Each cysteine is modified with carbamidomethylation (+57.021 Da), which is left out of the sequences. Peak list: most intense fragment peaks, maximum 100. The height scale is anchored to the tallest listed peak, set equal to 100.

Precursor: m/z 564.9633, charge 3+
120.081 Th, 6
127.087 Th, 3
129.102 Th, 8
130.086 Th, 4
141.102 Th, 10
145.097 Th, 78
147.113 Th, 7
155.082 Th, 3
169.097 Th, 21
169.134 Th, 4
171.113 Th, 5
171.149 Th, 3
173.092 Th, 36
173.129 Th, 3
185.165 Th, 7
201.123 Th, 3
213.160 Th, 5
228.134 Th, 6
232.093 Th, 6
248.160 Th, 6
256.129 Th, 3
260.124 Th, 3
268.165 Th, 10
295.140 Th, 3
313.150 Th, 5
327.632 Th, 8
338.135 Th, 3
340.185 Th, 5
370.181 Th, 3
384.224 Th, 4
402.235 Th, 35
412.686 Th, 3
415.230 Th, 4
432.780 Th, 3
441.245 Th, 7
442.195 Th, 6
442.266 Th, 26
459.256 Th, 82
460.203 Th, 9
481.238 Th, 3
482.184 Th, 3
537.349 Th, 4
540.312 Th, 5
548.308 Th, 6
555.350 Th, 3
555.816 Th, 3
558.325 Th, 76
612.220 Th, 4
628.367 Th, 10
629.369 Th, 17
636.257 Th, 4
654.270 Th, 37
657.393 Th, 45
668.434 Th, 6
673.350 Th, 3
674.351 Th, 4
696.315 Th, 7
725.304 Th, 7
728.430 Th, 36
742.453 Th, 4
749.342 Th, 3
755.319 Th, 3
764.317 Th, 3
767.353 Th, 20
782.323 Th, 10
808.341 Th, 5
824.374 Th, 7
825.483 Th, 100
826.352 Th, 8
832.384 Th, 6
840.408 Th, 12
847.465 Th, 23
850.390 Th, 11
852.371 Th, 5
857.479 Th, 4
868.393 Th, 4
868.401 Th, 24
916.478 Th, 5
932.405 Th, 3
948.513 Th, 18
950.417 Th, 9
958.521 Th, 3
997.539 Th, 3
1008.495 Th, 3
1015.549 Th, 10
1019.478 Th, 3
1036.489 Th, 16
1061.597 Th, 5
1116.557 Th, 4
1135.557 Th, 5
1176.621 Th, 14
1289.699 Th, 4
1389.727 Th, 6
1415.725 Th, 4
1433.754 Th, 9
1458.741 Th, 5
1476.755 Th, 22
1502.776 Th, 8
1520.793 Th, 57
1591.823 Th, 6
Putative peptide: TASGSIDITPAVVGPGTK + a sodium ion in place of a proton (+21.982 Da) (site open), 90%
Species: Nitrososphaera viennensis
Measured neutral mass: 1691.868 Da
Ion assignments:
129.10 → y1-H2O
130.09 → y1-NH3
141.10 → int PA-CO
145.10 → a2
147.11 → y1
155.08 → b2-H2O
169.10 → int PA
171.11 → int AV
173.09 → b2
173.13 → int SI-CO
201.12 → int SI
232.09 → int SGS
248.16 → y2
256.13 → int PGT
260.12 → b3
268.17 → int PAV
313.15 → int GPGT
338.14 → int SID[Cation:Na]
384.22 → y4-H2O
402.24 → y4
441.25 → y5-H2O
459.26 → y5
540.31 → y6-H2O
558.33 → y6
636.26 → b7-H2O
654.27 → b7
657.39 → y7
728.43 → y8
749.34 → b8-H2O
767.35 → b8
825.48 → y9
840.41 → a9
850.39 → b9-H2O
868.40 → b9
1008.50 → a11
1036.49 → b11
1135.56 → b12
1176.62 → y12
1289.70 → y13
1433.75 → y15
1502.78 → y16-H2O
1520.79 → y16
1591.82 → y17

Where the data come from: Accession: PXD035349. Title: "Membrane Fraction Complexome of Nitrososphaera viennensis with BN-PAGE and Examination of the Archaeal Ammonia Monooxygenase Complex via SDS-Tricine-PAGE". The sample was obtained from Nitrososphaera viennensis EN76. Conditions of this sample: strain: EN76; material: membrane fraction; medium: freshwater medium with ammonium chloride and pyruvate; setting: continuous bioreactor culture; extract: n-dodecyl-beta-D-maltoside solubilised membrane proteins, gel bands. Digestion enzyme: trypsin. The instrument used was Q Exactive HF. Charge deconvolution was applied to those fragments whose charge was readable.